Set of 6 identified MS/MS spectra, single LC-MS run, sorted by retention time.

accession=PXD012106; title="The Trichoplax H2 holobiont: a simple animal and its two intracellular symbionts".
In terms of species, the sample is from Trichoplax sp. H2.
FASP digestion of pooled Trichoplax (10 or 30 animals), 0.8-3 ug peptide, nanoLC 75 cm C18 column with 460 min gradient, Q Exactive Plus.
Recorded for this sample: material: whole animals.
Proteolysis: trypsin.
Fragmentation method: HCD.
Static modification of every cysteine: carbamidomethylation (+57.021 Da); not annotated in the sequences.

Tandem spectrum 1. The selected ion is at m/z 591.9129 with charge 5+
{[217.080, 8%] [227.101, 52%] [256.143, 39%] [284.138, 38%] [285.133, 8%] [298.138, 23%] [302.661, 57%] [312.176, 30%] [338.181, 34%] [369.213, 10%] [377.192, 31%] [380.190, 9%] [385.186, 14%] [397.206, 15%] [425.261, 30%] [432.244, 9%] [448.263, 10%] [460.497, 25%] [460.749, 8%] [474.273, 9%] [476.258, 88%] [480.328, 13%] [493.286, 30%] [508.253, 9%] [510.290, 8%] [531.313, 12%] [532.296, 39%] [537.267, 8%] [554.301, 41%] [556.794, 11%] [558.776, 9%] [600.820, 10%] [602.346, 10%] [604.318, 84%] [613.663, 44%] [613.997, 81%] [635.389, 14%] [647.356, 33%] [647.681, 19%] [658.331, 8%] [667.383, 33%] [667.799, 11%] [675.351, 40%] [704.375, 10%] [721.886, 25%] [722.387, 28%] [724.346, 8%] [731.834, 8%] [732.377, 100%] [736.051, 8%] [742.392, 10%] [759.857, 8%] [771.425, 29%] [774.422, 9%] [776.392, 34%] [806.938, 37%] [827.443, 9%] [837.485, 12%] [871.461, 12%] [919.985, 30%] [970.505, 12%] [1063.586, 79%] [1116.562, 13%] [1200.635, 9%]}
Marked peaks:
  312.18 y2
  425.26 y3
  554.30 y4
  667.38 y5
  837.49 y7
  1063.59 y9
  532.30 y9^2+
  1200.64 y10
  600.82 y10^2+
  721.89 y12^2+
  771.43 y13^2+
  806.94 y14^2+
  871.46 y15^2+
  919.99 y16^2+
  613.66 y16^3+
  970.51 y17^2+
  647.36 y17^3+
  377.19 b3
  476.26 b4
  604.32 b5
  302.66 b5^2+
  675.35 b6
  338.18 b6^2+
  732.38 b7
  508.25 b9^2+
  1116.56 b10
  558.78 b10^2+
  537.27 y4-17
  658.33 b6-17
  448.26 a4
  704.38 a7
  227.10 PE internal
  256.14 PW-28 internal
  284.14 PW internal
  298.14 PEA internal
  380.19 IEH internal
  385.19 PWT internal
  397.21 PEAV internal
  510.29 PEAVI internal
  614.00 y16^3+ M+1
  722.39 y12^2+ M+1
Proposed peptide: RGYVQAGPWTPEAVIEHPEAVLELHR isolated at M+1
Confidence: 99%
Other candidates: none in contention

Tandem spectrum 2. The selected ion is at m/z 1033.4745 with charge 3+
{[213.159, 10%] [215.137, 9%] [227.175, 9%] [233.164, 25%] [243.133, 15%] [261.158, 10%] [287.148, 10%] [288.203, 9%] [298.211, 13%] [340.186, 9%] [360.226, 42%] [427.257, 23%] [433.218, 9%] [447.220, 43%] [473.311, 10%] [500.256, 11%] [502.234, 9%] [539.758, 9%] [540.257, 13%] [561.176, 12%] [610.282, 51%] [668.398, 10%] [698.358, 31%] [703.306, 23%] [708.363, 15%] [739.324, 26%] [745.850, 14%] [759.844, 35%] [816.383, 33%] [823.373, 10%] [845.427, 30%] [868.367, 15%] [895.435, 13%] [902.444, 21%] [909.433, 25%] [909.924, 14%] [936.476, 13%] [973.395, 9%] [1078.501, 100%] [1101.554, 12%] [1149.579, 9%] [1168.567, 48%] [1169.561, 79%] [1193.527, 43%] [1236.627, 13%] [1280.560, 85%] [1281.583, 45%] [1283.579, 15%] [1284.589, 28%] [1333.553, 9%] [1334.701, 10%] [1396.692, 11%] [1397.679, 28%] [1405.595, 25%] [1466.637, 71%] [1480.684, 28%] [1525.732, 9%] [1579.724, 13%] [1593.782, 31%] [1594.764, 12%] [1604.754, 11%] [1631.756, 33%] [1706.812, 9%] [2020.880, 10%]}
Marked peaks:
  447.22 y4
  610.28 y5
  739.32 y6
  868.37 y7
  1078.50 y9
  539.76 y9^2+
  1193.53 y10
  1280.56 y11
  1466.64 y12
  1579.72 y13
  433.22 b3
  698.36 b6
  845.43 b7
  902.44 b8
  500.26 b9^2+
  1405.60 b12
  703.31 b12^2+
  759.84 b13^2+
  1631.76 b14
  816.38 b14^2+
  909.43 b15^2+
  287.15 b2-17
  215.14 LE-28 internal
  227.18 LL internal
  243.13 LE internal
  340.19 PLE internal
  502.23 CDLL internal
  540.26 y9^2+ M+1
Proposed peptide: FREPPAFGPMCDLLWSDPLEEYGNEK isolated at M+1
Confidence: 99%
Other candidates: none in contention

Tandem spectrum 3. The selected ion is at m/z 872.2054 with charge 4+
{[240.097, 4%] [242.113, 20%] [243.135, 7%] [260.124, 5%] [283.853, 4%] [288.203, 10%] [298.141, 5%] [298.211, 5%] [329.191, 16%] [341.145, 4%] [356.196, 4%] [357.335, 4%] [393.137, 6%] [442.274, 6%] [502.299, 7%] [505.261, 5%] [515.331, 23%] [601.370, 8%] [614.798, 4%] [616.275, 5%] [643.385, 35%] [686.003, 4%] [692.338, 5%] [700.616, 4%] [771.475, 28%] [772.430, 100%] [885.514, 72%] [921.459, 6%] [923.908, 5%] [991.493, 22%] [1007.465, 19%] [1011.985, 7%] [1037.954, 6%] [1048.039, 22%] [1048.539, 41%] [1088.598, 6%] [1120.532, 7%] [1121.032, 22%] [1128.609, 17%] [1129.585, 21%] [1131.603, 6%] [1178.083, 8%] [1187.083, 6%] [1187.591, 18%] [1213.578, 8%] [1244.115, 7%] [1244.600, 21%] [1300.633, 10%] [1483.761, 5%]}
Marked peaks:
  288.20 y2
  515.33 y4
  643.39 y5
  772.43 y6
  885.51 y7
  1007.47 b8
  991.49 b17^2+
  1048.04 b18^2+
  1129.59 b19^2+
  1187.08 b20^2+
  1244.12 b21^2+
  1300.63 b22^2+
  1178.08 b20-18^2+
  243.14 EL internal
  393.14 YDN internal
  1048.54 b18^2+ M+1
  1187.59 b20^2+ M+1
Proposed peptide: YKQELTEDPIIQSHLDALYDNLLEQNLLR isolated at M+1
Confidence: 90%
Other candidates: none in contention

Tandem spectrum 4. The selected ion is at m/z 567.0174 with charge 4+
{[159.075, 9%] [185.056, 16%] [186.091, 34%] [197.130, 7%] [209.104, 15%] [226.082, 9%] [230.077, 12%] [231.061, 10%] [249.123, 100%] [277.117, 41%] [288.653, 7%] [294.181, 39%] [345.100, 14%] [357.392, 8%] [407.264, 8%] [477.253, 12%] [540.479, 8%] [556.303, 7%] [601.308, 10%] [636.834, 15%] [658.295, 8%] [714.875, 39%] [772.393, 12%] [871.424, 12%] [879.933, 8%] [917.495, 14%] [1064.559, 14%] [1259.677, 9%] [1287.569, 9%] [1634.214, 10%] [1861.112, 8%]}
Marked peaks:
  294.18 y2
  407.26 y3
  917.50 y7
  1064.56 y8
  601.31 y9^2+
  636.83 y10^2+
  714.88 y12^2+
  879.93 y15^2+
  277.12 b2
  871.42 y15-17^2+
  249.12 a2
  209.10 AH internal
  230.08 ND internal
  231.06 DD internal
Proposed peptide: FENDDTNGVAHFLEHMIFK isolated at M+1
Confidence: 95%
Other candidates: none in contention

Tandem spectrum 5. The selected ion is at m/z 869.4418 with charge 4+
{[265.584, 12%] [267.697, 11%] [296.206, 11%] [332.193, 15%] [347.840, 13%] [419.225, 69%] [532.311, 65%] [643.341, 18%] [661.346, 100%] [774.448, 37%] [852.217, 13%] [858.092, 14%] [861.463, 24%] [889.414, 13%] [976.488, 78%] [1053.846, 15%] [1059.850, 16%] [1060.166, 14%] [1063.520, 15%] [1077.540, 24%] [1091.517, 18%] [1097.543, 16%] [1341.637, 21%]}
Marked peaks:
  332.19 y4
  419.23 y5
  532.31 y6
  661.35 y7
  774.45 y8
  861.46 y9
  976.49 y10
  1077.54 y11
  643.34 y7-18
  1341.64 b24-18^2+
Proposed peptide: ALLTMIQQFEKDFTKDIEGSTTDSLELSGGAK isolated at M+1
Confidence: 90%
Other candidates: none in contention

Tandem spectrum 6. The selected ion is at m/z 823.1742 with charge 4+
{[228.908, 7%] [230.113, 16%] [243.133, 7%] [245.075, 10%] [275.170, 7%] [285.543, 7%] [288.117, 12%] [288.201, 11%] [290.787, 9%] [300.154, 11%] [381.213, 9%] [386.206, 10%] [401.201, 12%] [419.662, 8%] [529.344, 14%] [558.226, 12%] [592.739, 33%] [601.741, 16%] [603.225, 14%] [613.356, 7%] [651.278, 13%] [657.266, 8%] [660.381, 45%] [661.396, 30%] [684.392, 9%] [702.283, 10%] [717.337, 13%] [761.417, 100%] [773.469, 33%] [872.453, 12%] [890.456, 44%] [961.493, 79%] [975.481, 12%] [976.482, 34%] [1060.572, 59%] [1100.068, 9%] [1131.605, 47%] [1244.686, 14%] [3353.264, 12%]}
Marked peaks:
  275.17 y2
  761.42 y6
  381.21 y6^2+
  890.46 y7
  961.49 y8
  1060.57 y9
  1131.61 y10
  1244.69 y11
  230.11 b2
  603.23 b5
  702.28 b6
  386.21 y3-18
  872.45 y7-18
  243.13 EL internal
  245.08 DE internal
  288.12 TGE internal
  300.15 GEL internal
  401.20 LTGE internal
Proposed peptide: TQDEEVGDGTTSVIVLTGELLAVAEPFLEQK isolated at M+1
Confidence: 90%
Other candidates: none in contention